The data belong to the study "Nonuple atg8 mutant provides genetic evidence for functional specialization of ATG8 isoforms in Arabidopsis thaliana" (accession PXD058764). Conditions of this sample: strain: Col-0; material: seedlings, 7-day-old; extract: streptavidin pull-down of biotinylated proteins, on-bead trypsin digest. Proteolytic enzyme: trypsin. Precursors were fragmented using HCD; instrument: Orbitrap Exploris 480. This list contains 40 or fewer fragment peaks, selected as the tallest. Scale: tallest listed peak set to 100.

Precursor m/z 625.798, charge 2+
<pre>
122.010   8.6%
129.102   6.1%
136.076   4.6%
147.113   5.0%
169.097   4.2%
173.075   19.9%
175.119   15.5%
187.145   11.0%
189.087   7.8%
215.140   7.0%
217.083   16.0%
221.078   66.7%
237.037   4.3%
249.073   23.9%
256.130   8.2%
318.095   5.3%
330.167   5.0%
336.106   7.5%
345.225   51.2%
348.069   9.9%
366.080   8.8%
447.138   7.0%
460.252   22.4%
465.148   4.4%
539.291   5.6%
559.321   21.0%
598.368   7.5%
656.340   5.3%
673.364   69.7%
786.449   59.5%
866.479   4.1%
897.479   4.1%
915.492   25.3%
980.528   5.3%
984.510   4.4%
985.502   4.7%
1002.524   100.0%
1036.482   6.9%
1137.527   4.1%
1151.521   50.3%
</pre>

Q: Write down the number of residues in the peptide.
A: The peptide has 11 residues.

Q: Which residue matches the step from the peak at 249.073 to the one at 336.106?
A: The spacing comes out at 87.033. That corresponds to serine (S), residue mass 87.032.

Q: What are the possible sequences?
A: VC(mmts)SELNVDGLR (0.99)

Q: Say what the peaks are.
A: 1002.524 [y9], 673.364 [y6], 221.078 [a2], 786.449 [y7], 345.225 [y3], 1151.521 [y10], 915.492 [y8], 249.073 [b2], 460.252 [y4], 559.321 [y5], 217.083 [internal SE], 175.119 [y1], 348.069 [internal C(mmts)SE-H2O], 366.080 [internal C(mmts)SE], 189.087 [internal SE-CO], 336.106 [b3], 447.138 [b4-H2O], 318.095 [b3-H2O], 656.340 [y6-NH3], 330.167 [internal SEL], 985.502 [y9-NH3], 465.148 [b4], 984.510 [y9-H2O], 237.037 [internal C(mmts)S], 897.479 [y8-H2O]

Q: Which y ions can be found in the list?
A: y1, y3, y4, y5, y6, y7, y8, y9 and y10.

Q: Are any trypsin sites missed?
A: The peptide contains none.